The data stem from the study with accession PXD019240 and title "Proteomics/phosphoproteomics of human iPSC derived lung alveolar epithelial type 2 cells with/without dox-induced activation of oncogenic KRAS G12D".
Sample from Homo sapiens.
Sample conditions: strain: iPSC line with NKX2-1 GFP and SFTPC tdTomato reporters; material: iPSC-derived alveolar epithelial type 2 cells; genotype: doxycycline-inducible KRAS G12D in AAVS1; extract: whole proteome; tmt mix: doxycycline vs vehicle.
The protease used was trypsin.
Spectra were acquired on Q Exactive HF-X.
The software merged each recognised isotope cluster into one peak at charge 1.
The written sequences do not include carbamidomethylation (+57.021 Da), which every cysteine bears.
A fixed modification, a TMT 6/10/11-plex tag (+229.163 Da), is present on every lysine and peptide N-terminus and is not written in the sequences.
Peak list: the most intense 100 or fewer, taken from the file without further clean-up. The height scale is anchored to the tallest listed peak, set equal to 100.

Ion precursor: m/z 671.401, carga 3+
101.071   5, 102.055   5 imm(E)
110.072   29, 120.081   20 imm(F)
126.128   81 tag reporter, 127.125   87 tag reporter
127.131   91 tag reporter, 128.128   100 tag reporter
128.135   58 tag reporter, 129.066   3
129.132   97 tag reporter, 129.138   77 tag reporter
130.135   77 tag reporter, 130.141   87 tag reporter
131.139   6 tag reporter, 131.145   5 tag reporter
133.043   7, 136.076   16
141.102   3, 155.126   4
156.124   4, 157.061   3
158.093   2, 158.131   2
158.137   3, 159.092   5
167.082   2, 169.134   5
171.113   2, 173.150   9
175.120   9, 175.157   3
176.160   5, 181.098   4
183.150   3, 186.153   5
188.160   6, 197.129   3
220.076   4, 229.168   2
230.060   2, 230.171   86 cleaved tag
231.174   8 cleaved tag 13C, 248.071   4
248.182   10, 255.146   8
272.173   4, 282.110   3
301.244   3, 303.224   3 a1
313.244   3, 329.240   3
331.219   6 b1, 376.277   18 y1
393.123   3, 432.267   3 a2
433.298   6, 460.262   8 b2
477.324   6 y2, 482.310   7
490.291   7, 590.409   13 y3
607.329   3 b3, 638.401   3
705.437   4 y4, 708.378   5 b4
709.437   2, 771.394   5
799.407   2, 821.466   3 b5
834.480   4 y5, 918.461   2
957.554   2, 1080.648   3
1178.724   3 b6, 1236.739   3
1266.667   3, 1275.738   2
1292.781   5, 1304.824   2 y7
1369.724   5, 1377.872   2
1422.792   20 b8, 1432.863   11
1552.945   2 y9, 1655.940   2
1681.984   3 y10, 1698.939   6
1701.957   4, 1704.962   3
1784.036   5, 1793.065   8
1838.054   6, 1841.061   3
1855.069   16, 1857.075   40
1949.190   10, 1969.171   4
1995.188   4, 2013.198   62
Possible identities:
  TEFTLKEDLTK - secure
Modifications: only the fixed ones; Share of listed intensity explained: 69%; Cleavages seen: 10 of 10; Species: Homo sapiens; Measured neutral mass: 2011.181 Da; Order not fixed by the main ion series: none